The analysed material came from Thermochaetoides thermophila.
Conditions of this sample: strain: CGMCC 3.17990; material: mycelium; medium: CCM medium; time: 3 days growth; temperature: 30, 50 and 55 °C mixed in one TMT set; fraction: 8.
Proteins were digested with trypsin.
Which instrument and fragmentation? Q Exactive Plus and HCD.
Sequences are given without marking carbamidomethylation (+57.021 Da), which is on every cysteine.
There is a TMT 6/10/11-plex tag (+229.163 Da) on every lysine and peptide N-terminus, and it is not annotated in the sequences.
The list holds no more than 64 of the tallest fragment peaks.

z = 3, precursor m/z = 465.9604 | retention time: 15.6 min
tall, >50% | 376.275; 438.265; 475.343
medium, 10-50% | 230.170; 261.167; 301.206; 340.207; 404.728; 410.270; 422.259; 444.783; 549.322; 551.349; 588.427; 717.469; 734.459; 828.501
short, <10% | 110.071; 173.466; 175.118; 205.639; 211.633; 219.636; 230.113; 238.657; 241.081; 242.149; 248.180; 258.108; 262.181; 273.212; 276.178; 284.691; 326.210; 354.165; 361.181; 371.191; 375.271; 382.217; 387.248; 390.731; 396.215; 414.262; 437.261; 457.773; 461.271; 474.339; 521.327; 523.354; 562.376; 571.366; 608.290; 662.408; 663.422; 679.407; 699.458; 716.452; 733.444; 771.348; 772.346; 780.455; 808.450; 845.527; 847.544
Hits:
1. AHIQELVK | secure, 99%
Mods: only the fixed ones; Mass error: -4.1 ppm; Backbone bonds with an ion: 7 of 7; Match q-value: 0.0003; Organism: Chaetomium thermophilum; Order not shown by the fragments: none
Marked peaks: y1 at 376.275, y2 at 475.343, y3 at 588.427, y4 at 717.469, y5 at 845.527, b1 at 301.206, b2 at 438.265, b2^2+ at 219.636, b3 at 551.349, b3^2+ at 276.178, b4 at 679.407, b4^2+ at 340.207, b5 at 808.450, b5^2+ at 404.728, b6^2+ at 461.271, y4-H2O at 699.458, y5-NH3 at 828.501, y5-H2O^2+ at 414.262, b5-NH3^2+ at 396.215, a1 at 273.212, a2 at 410.270, a3 at 523.354, a5 at 780.455, int(QE-CO) at 230.113, int(IQ) at 242.149, int(QE) at 258.108, int(IQE) at 371.191, immonium H at 110.071, cleaved tag at 230.170